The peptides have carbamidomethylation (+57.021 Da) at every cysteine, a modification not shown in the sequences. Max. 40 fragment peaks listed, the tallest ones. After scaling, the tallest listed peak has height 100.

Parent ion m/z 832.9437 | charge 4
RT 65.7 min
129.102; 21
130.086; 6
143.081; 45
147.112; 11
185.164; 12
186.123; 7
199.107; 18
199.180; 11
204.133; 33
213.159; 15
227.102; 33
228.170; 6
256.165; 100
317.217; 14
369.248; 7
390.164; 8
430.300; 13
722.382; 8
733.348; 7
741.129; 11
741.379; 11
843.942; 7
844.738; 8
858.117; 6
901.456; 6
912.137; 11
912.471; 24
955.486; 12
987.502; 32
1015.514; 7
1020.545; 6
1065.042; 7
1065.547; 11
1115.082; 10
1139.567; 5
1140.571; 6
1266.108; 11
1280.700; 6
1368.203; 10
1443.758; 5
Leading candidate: [Carbamyl]-VLLPEYGGTKVVLDDKDYFLFRDGDILGK
Confidence: high, 99%
Other contenders: none found
Chemical formula: C154H238N36O46
Mass error: +2.0 ppm
Protein: 10 kDa heat shock protein, mitochondrial (HSPE1, P61604)
Position in protein: 71-99
Organism: Homo sapiens
Fragment assignments:
| m/z | ion |
|---|---|
| 129.102 | y(1)-H2O |
| 130.086 | y(1)-NH3 |
| 143.081 | b(1) |
| 147.112 | y(1) |
| 185.164 | internal VL-CO |
| 186.123 | y(2)-H2O |
| 199.107 | internal PE-CO |
| 204.133 | y(2) |
| 213.159 | internal VL |
| 227.102 | internal PE |
| 228.170 | a(2) |
| 256.165 | b(2) |
| 317.217 | y(3) |
| 369.248 | b(3) |
| 390.164 | internal PEY |
| 430.300 | y(4) |
| 722.382 | y(12)++ |
| 843.942 | y(14)++ |
| 901.456 | y(15)++ |
| 912.137 | y(24)+++ |
| 912.471 | y(24)+++ isotope |
| 955.486 | b(9)-H2O |
| 987.502 | y(26)+++ |
| 1015.514 | y(17)++ |
| 1020.545 | y(9) |
| 1065.042 | y(18)++ |
| 1065.547 | y(18)++ isotope |
| 1280.700 | y(11) |
| 1443.758 | y(12) |

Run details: Source organism: Homo sapiens. Recorded for this sample: clinical group: histologically normal; time: fetal; material: testis; extract: basic reversed-phase peptide fractionation; method: basic reversed-phase fractionation, LTQ Orbitrap Elite; fraction: 17. Digestion was done with trypsin. Fragmentation mode: HCD.